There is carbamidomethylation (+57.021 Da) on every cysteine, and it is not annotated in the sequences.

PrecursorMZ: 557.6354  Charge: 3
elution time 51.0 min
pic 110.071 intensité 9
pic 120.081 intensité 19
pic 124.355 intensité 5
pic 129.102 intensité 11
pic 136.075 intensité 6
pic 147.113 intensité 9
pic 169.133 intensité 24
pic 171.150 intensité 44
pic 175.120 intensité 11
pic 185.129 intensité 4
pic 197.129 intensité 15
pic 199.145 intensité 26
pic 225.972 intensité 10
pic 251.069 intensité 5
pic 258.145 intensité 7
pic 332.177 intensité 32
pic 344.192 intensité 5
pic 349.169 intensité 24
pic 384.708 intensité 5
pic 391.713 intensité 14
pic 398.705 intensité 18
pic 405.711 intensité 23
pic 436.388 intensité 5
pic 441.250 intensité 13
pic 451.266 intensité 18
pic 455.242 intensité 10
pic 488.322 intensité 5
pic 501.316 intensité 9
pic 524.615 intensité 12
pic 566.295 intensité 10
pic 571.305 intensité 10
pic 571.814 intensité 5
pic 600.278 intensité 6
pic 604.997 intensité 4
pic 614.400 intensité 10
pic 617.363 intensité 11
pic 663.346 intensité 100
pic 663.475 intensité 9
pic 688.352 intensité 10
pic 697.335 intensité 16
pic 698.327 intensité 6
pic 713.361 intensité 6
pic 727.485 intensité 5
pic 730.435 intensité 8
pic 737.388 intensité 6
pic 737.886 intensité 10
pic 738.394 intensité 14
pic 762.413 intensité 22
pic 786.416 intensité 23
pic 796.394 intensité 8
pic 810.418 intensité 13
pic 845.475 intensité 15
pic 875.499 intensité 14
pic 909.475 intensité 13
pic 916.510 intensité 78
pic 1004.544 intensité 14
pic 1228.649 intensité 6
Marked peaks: 175.12 -> y1 +R | 451.27 -> y3 +YL | 566.30 -> y4 +D | 663.35 -> y5 +P | 332.18 -> y5²⁺ | 762.41 -> y6 +V | 875.50 -> y7 +I | 1004.54 -> y8 +E | 571.31 -> y9²⁺ +H | 1228.65 -> y10 +S | 688.35 -> y11²⁺ +F | 737.89 -> y12²⁺ +V | 786.42 -> y13²⁺ +P | 524.62 -> y13³⁺ | 197.13 -> b2 +VP | 796.39 -> b7 | 398.71 -> b7²⁺ | 909.48 -> b8 +I | 455.24 -> b8²⁺ | 169.13 -> a2 | 697.34 -> PVFSHE internal | 110.07 -> immonium H | 120.08 -> immonium F | 136.08 -> immonium Y | 738.39 -> y12²⁺ 13C
Interpretation: VPVFSHEIVPDYLR
Certainty: firm
Mods: none
Calculated monoisotopic mass: 1669.8828 Da
Bond coverage: 12 of 13
Neutral mass: 1669.884 Da
Probably co-isolated: VVADLESIIR/2 at m/z 557.83, with 199.15 -> b2 | 488.32 -> y4 | 617.36 -> y5 | 845.48 -> y7 | 916.51 -> y8

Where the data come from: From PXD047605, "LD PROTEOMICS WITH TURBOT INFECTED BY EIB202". The biological source of the sample is Scophthalmus maximus. Experimental condition: material: liver lipid droplets; time: 48 hours post-injection; treatment: PBS injection (control). Protease: trypsin. Acquisition details: instrument Q Exactive HF, fragmentation HCD.